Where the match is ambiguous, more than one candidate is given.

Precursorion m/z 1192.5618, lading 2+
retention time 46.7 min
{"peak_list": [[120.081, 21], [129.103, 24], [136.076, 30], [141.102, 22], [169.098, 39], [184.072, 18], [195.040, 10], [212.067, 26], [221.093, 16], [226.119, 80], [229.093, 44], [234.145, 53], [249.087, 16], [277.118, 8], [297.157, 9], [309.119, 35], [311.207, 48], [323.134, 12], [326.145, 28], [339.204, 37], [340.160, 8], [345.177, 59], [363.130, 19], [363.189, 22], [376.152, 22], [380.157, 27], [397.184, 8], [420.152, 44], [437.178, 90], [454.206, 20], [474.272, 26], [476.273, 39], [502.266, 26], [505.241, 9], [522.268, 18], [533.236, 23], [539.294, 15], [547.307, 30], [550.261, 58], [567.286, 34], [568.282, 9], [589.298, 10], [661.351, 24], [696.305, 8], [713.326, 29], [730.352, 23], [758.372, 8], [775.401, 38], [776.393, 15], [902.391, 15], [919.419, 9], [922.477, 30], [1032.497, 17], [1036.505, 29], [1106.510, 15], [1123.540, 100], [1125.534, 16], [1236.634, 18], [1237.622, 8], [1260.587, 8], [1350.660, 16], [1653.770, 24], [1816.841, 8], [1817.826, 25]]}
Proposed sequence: NNPAGLYSSENISNFNNALESK with an M+1 precursor
Probability: 0.90
Cleavages seen: 17 of 21
Organism: Homo sapiens
Neutral mass: 2383.109 Da (M+1 peak)
Order taken from the database: S8-E10, S21-K22
Peak identities:
120.081,imm. F
129.103,y1-H2O
136.076,imm. Y
141.102,internal PA-CO
169.098,internal PA
212.067,b2-NH3
226.119,internal PAG
229.093,b2
234.145,y2
309.119,b3-NH3
326.145,b3
339.204,internal PAGL
340.160,internal NPAG
345.177,y3-H2O
363.189,y3
380.157,b4-NH3
397.184,b4
437.178,b5-NH3
454.206,b5
476.273,y4
502.266,internal PAGLY
539.294,a6
547.307,y5
550.261,b6-NH3
567.286,b6
589.298,internal PAGLYS
661.351,y6
713.326,b7-NH3
730.352,b7
758.372,y7-NH3
775.401,y7
922.477,y8
1036.505,y9
1106.510,y10-NH3
1123.540,y10
1236.634,y11
1260.587,b12
1350.660,y12
1653.770,y15
1816.841,y16

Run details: Sampled organism(s): Homo sapiens. The technique used to fragment the peptides was HCD.